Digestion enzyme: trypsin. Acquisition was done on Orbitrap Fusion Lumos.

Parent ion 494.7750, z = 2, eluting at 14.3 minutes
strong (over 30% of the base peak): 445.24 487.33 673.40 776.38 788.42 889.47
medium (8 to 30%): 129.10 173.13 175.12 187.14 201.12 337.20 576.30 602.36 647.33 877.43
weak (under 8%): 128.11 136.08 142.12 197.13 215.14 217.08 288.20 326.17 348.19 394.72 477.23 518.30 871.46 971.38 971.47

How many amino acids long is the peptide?
The peptide has 9 residues.

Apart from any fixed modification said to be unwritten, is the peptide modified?
None to report.

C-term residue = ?
The residue is arginine (R).

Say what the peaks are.
a2 = 173.13, y1 = 175.12, b2 = 201.12, internal TD = 217.08, y2 = 288.20, y6(2+) = 337.20, y7(2+) = 394.72, y8(2+) = 445.24, y4 = 487.33, y5 = 602.36, y6 = 673.40, y7 = 788.42, y8-H2O = 871.46, y8 = 889.47

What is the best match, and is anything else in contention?
1) VTDADAKLR, probability 99%
Apparently also in the isolation window: ITEAVENSK (2+), giving b2 = 215.14, y3 = 348.19, y4 = 477.23, y5 = 576.30, y6 = 647.33, y7 = 776.38, y8 = 877.43